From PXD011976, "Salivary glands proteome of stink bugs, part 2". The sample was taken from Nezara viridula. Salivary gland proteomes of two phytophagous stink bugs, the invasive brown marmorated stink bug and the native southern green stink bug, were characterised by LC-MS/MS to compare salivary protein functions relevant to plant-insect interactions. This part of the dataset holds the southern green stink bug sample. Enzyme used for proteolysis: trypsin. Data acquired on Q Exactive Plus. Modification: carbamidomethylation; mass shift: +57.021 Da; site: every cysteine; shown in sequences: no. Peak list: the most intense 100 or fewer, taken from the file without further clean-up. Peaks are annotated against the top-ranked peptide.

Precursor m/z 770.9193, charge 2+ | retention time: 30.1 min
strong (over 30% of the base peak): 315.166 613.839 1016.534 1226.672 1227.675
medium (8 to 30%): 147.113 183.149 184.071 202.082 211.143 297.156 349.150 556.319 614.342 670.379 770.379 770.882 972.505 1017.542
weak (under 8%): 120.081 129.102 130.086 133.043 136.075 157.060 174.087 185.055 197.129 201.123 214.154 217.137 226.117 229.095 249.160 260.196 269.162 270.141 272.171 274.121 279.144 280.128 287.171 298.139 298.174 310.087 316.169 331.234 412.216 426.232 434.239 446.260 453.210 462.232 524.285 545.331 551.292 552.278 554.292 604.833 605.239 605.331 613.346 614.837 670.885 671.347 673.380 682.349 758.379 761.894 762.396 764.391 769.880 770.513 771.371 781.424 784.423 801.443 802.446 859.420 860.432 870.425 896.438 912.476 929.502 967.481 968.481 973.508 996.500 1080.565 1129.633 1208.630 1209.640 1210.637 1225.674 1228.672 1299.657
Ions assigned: 1226.672 y11, 613.839 y11++, 1227.675 y11 13C, 315.166 b3, 1016.534 y9, 202.082 b2, 297.156 b3-H2O, 614.342 y11++ 13C, 183.149 LP-CO internal, 670.379 y12++, 1017.542 y9 13C, 211.143 LP internal, 184.071 b2-H2O, 147.113 y1, 174.087 a2, 801.443 y7, 1228.672 y11 13C2, 298.139 b3-NH3, 129.102 y1-H2O, 929.502 y8, 446.260 y4, 316.169 b3 13C, 130.086 y1-NH3, 605.331 y11-NH3++, 996.500 b9, 298.174 SLP internal, 331.234 y3, 673.380 y6, 426.232 PISQ internal, 784.423 y7-NH3, 604.833 y11-H2O++, 554.292 PISQQ internal, 802.446 y7 13C, 260.196 y2, 614.837 y11++ 13C2, 1209.640 y11-NH3, 682.349 PISQQQ internal, 670.885 y12++ 13C, 545.331 y5, 287.171 a3, 1210.637 y11-NH3 13C, 912.476 y8-NH3, 412.216 b4, 185.055 b2-NH3, 201.123 SL internal
Top candidate: NSLPISQQQVDAIK
Confidence in the match: very strong
Not ruled out: -
Modified residues: none
Formula: C66H113N19O23
Precursor mass error: -1.1 ppm
Matched intensity: 70%
Backbone bonds with an ion: 12 of 13
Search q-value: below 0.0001
From protein: Carbonic anhydrase (NEZAVI_LOCUS622, A0A9P0E6A7)
Protein positions: 215-228